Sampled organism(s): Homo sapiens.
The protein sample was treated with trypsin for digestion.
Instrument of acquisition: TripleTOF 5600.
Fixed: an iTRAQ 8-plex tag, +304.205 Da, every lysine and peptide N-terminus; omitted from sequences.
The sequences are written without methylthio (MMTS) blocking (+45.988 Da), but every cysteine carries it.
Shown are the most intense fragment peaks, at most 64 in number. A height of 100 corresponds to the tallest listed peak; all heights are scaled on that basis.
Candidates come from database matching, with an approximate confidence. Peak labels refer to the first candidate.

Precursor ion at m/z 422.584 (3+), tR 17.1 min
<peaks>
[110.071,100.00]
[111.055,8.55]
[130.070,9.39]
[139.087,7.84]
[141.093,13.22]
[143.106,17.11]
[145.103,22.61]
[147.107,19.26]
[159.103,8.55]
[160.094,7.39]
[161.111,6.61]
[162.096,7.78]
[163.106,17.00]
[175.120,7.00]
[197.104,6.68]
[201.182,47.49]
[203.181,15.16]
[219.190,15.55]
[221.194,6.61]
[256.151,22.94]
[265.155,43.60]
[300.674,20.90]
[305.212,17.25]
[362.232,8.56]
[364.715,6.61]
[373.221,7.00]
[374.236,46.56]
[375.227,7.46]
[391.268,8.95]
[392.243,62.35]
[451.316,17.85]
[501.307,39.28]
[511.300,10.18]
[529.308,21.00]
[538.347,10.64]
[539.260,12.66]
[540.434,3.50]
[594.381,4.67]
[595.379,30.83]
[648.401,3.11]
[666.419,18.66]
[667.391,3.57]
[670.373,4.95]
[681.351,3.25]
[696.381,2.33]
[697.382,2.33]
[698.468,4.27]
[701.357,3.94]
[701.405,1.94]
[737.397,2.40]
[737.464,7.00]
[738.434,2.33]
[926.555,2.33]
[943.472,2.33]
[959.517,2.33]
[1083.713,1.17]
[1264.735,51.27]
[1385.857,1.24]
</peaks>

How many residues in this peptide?
It has 7 residues.

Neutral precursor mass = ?
1264.730 Da, from (m/z − 1.00728) × 3.

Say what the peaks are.
451.316 y1; 538.347 y2; 595.379 y3; 666.419 y4; 392.243 b1; 529.308 b2; 265.155 b2(2+); 300.674 b3(2+); 648.401 y4-H2O; 511.300 b2-H2O; 256.151 b2-H2O(2+); 501.307 a2; 110.071 Imm-H; 305.212 tag ion

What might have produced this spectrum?
  SHAAGSK, confident, 99%

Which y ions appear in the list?
y1, y2, y3 and y4.

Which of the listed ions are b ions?
b1, b2 and b3.